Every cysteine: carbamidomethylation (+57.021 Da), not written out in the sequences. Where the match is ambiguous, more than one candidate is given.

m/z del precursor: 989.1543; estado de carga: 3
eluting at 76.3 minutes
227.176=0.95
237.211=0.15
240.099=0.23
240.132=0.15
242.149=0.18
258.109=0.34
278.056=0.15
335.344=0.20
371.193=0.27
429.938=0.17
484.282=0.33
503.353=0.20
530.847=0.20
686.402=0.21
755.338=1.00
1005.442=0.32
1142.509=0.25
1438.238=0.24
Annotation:
- 227.176: b2
- 240.099: internal EQ-H2O
- 242.149: internal QL
- 258.109: internal EQ
- 371.193: internal IEQ
- 484.282: b4
- 755.338: y5
- 1005.442: y7
- 1142.509: y8
Proposed sequence: IIEQLGDSLLLEQEIEHSYPHCWR - toss-up, 60%
Measured neutral mass: 2964.441 Da

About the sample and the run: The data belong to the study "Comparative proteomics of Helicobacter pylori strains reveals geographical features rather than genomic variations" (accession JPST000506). Sample conditions: organism: Helicobacter pylori. The proteins had been digested by trypsin.